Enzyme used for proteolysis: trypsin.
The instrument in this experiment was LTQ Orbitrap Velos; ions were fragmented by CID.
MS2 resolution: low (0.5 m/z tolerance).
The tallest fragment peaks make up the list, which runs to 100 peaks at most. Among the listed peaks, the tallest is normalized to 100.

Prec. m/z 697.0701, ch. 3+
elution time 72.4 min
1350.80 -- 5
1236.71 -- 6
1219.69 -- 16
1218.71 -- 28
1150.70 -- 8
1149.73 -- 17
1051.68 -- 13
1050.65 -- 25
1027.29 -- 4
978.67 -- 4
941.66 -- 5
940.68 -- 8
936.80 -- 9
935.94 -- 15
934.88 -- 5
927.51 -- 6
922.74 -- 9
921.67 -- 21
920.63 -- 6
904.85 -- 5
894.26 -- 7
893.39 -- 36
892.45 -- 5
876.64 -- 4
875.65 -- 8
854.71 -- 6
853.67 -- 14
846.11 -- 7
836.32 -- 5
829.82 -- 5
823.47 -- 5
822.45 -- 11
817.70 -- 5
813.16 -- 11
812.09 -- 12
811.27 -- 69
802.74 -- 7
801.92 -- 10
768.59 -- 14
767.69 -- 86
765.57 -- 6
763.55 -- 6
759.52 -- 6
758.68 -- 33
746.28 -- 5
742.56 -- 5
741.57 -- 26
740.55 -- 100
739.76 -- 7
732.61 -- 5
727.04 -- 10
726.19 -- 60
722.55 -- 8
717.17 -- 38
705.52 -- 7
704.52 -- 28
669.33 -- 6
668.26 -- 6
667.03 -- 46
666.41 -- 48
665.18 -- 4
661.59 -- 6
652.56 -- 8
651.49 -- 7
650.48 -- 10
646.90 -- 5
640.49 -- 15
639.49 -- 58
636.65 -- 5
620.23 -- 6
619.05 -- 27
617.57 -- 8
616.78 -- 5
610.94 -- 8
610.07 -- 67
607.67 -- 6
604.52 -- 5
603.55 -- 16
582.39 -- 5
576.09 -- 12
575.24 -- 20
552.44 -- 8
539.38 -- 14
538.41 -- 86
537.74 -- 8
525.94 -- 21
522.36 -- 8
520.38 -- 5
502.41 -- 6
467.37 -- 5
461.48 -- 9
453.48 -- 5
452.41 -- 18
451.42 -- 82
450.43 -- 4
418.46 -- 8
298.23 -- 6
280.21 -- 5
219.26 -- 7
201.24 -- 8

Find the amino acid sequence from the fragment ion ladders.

Precursor record: m/z 697.0701 | charge 3+ | neutral mass 2088.188 Da.

With water plus a proton (19.018) as the starting point, the y ladder from the C-terminus reads:
y1 451.42: +432.40 = K(+304.21)
y2 538.41: +86.99 = S
y3 639.49: +101.08 = T
y4 740.55: +101.06 = T
y5 853.67: +113.12 = L/I
y6 940.68: +87.01 = S
Interval from the last y ion to the full peptide (MH+): 1148.52 = a gap, left open

Series: b; read from: N-terminus; start: a proton (1.007):
b ion 650.48: +649.47 = a gap, left open
b ion 765.57: +115.09 = D
b ion 822.45: +56.88 = G
b ion 921.67: +99.22 = V
b ion 1050.65: +128.98 = E
b ion 1149.73: +99.08 = V
b ion 1236.71: +86.98 = S

These steps get as far as <gap 649.47>DGVEVSLTTSK(itraq8), leaving the gaps open. L stands for leucine or isoleucine, which have the same mass.

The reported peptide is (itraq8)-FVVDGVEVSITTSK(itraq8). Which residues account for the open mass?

The gap of 649.47 is (itraq8)-FVV, calculated 649.411.
Whole peptide: calculated 2088.193 Da, measured 2088.188.

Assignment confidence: almost certain, 99%
Fragment annotation:
* 451.42 = y1
* 461.48 = b6^2+
* 525.94 = b7^2+
* 538.41 = y2
* 539.38 = y2 isotope
* 610.07 = b9-H2O^2+
* 619.05 = b9^2+
* 639.49 = y3
* 640.49 = y3 isotope
* 650.48 = b3
* 666.41 = b10-H2O^2+
* 717.17 = b11-H2O^2+
* 722.55 = y4-H2O
* 726.19 = b11^2+
* 740.55 = y4
* 741.57 = y4 isotope
* 765.57 = b4
* 767.69 = b12-H2O^2+
* 811.27 = b13-H2O^2+
* 822.45 = b5
* 823.47 = b5 isotope
* 853.67 = y5
* 854.71 = y5 isotope
* 921.67 = b6
* 922.74 = b6 isotope
* 940.68 = y6
* 941.66 = y6 isotope
* 1050.65 = b7
* 1051.68 = b7 isotope
* 1149.73 = b8
* 1150.70 = b8 isotope
* 1218.71 = b9-H2O
* 1219.69 = b9-H2O isotope
* 1236.71 = b9